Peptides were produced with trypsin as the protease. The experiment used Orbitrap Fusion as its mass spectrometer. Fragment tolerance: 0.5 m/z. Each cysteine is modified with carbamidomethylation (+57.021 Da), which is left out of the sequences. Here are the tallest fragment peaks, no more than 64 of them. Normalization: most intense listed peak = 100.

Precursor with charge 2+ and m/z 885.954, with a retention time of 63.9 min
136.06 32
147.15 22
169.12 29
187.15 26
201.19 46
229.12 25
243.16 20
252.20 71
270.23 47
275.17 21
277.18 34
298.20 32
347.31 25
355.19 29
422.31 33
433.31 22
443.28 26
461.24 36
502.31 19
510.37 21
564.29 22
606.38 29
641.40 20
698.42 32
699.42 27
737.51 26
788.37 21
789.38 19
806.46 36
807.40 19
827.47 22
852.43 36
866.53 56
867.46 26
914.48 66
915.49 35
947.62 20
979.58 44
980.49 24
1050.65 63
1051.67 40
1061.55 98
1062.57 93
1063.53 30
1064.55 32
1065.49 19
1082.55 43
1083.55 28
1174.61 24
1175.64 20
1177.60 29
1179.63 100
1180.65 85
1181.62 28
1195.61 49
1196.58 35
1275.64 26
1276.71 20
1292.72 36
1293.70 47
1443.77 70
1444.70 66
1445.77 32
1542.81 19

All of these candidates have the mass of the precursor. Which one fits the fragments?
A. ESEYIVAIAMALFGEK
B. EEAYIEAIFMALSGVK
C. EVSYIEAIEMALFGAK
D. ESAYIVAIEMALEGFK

Option C, EVSYIEAIEMALFGAK. Matched b and y ions by option: 5 for A, 4 for B, 13 for C and 2 for D.

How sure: 99%
Ion assignments:
- 1179.63: y11
- 1180.65: y11 isotope
- 1050.65: y10
- 866.53: y8
- 201.19: a2
- 979.58: y9
- 1051.67: y10 isotope
- 461.24: b4-H2O
- 1292.72: y12
- 422.31: y4
- 298.20: b3-H2O
- 136.06: imm. Y
- 606.38: y6
- 737.51: y7
- 867.46: y8 isotope
- 1275.64: y12-NH3
- 229.12: b2
- 980.49: y9 isotope
- 564.29: a5
- 147.15: y1
- 275.17: y3
- 1276.71: y12-NH3 isotope
- 1542.81: y14